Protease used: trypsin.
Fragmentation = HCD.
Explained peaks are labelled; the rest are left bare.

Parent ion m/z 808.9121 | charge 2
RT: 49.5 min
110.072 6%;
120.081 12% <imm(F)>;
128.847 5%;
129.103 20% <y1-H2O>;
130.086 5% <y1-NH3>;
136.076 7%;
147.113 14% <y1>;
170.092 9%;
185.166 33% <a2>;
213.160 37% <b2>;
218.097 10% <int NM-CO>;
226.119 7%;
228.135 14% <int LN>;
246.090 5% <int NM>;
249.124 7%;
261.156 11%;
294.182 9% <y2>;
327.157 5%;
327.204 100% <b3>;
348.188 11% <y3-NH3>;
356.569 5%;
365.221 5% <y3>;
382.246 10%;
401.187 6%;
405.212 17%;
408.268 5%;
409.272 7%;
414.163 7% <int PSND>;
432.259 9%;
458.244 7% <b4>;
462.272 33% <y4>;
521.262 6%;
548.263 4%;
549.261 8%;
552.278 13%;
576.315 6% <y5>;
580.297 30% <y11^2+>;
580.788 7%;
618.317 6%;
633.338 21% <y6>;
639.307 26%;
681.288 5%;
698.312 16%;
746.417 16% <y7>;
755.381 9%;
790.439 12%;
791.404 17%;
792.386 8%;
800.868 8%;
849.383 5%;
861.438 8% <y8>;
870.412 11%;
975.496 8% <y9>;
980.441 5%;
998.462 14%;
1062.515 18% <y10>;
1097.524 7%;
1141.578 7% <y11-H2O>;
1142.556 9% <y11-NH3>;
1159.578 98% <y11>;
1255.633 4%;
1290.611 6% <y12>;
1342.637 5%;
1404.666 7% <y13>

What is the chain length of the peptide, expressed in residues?
Its length is 15 residues.

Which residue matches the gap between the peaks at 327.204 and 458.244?
Measured gap 131.040 versus residue mass 131.040: a match to methionine (M).

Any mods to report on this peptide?
No, there is none to report.

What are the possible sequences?
VLNMPSNDLGNPAFK (prob. 99%)

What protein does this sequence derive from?
Serine--tRNA ligase, mitochondrial (DIA4, P38705), residues 341 to 355.